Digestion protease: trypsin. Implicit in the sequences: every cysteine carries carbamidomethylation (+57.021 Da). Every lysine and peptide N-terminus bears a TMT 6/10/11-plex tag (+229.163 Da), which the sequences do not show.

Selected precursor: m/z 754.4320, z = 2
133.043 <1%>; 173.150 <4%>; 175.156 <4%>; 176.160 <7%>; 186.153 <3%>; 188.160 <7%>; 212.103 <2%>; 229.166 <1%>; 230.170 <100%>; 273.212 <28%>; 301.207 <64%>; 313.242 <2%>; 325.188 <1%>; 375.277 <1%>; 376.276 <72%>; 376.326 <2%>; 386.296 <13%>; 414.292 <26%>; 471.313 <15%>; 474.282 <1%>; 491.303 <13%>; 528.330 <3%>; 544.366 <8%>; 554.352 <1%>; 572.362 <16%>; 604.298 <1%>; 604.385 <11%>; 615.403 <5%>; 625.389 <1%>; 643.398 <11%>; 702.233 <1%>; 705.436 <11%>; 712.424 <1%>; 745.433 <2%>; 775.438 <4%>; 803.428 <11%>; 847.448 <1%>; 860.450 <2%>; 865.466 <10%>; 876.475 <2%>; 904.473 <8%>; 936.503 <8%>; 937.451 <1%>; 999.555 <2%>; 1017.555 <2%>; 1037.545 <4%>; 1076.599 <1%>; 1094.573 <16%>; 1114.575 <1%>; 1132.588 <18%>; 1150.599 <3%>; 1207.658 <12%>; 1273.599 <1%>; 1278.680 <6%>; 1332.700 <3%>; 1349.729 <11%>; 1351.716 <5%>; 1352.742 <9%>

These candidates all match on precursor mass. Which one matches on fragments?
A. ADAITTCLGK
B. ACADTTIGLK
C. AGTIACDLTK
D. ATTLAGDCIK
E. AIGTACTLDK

E - AIGTACTLDK. For the b and y ions, the match counts are 4 for A, 4 for B, 10 for C, 4 for D and 18 for E.

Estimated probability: 0.99
Fragment assignments: 376.276 -> y1 +K, 491.303 -> y2 +D, 604.385 -> y3 +L, 705.436 -> y4 +T, 865.466 -> y5 +C, 936.503 -> y6 +A, 1037.545 -> y7 +T, 1094.573 -> y8 +G, 1207.658 -> y9 +I, 301.207 -> b1 +A, 414.292 -> b2 +I, 471.313 -> b3 +G, 572.362 -> b4 +T, 643.398 -> b5 +A, 803.428 -> b6 +C, 904.473 -> b7 +T, 1017.555 -> b8 +L, 1132.588 -> b9 +D, 847.448 -> y5-H2O, 554.352 -> b4-H2O, 625.389 -> b5-H2O, 999.555 -> b8-H2O, 1114.575 -> b9-H2O, 273.212 -> a1, 386.296 -> a2, 544.366 -> a4, 615.403 -> a5, 775.438 -> a6, 876.475 -> a7, 745.433 -> precursor-H2O(2+), 133.043 -> imm. C(cam), 230.170 -> whole tag